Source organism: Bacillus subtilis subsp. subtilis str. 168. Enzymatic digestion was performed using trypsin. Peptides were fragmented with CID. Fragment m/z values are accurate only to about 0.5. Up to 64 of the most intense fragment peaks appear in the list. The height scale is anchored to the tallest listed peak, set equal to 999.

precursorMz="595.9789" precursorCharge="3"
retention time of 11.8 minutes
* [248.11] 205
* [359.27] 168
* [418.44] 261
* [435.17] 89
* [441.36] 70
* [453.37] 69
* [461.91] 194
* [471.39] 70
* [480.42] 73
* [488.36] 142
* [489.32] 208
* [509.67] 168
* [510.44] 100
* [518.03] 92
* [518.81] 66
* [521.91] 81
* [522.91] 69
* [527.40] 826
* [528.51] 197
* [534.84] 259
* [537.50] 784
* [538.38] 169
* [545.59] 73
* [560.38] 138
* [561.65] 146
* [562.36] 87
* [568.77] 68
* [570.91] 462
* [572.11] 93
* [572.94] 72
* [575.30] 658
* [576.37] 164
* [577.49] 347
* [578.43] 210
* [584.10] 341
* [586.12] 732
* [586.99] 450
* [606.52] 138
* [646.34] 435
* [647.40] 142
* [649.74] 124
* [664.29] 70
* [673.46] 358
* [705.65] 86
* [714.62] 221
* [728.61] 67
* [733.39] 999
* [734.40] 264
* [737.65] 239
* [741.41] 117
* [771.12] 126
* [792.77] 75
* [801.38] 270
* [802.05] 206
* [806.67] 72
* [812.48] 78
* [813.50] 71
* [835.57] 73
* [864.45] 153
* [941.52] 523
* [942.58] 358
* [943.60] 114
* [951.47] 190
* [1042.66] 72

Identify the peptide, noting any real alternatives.
1. ALKKHAGESMSASEIAR (prob. 0.99)

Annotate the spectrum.
359.27 is y3, 488.36 is y4, 575.30 is y5, 646.34 is y6, 733.39 is y7, 864.45 is y8, 951.47 is y9, 673.46 is y13++, 737.65 is y14++, 801.38 is y15++, 534.84 is y15+++, 441.36 is b4, 835.57 is b8, 418.44 is b8++, 461.91 is b9++, 527.40 is b10++, 570.91 is b11++, 606.52 is b12++, 649.74 is b13++, 714.62 is b14++, 771.12 is b15++, 806.67 is b16++, 471.39 is y4-NH3, 664.29 is y13-H2O++, 560.38 is b5-H2O or y11-H2O++, 576.37 is y5 iso1, 647.40 is y6 iso1, 734.40 is y7 iso1

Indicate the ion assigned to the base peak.
m/z 733.39 represents y7, namely the last 7 residues (SASEIAR), charge 1+.

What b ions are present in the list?
b4, b8, b9, b10, b11, b12, b13, b14, b15 and b16.